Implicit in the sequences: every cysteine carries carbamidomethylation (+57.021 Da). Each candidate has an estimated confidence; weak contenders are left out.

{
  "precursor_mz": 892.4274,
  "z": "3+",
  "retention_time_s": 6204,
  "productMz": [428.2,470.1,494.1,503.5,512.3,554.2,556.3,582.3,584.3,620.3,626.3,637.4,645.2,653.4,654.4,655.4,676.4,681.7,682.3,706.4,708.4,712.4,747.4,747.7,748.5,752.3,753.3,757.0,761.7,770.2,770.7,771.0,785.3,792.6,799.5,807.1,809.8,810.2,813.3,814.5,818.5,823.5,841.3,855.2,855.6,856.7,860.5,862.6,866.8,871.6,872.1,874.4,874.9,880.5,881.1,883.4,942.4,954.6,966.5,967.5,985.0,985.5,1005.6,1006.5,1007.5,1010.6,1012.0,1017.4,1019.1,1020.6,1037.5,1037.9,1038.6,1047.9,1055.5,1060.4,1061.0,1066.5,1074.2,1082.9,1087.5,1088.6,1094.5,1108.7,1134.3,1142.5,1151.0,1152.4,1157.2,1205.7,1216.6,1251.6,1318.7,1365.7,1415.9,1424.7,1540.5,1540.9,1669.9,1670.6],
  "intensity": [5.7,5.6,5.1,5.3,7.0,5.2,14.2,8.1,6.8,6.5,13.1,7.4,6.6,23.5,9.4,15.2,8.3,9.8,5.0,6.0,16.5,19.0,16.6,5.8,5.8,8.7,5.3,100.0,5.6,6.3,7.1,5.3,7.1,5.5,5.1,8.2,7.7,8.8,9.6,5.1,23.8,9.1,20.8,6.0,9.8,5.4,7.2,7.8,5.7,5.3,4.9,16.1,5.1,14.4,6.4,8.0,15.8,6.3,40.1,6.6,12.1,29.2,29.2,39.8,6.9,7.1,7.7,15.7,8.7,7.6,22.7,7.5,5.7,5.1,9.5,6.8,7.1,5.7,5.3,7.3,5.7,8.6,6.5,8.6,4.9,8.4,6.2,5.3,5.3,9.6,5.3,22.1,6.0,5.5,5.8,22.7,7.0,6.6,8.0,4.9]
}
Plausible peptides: {"ETPGAAGDAAPVMAANPVIETGVYMSR": 0.90}
Elemental formula: C114H183N31O39S2
Calculated mass: 2674.2731 Da
Backbone bonds with an ion: 11 of 26
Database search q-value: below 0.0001
Protein match: PH domain-containing protein (AB1Y20_014617, A0AB34ICK0)
Location: 328-354
Measured neutral mass: 2674.260 Da
Peak identities: 1037.5 = b12 or y9-H2O | 1424.7 = b16 | 1251.6 = y11 | 841.3 = b10 | 712.4 = y6 | 942.4 = y8 | 655.4 = y5 | 556.3 = y4 or a7 | 626.3 = y11^2 | 813.3 = y7 | 1055.5 = y9 | 752.3 = b9-H2O or b17-H2O^2 | 1142.5 = b24^2 | 637.4 = y5-H2O | 584.3 = b7 | 620.3 = b14^2 | 1365.7 = y12 | 814.5 = y7 isotope

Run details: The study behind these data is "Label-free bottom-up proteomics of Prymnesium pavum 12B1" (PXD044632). The sample under study is from Prymnesium parvum. Experimental condition: strain: 12B1; material: lyophilized cell pellet; extract: tryptic peptides (urea/SDS lysate). Protease for the digest: trypsin. Instrument = Orbitrap Fusion; fragmentation = CID. MS2 resolution: low (0.5 m/z tolerance).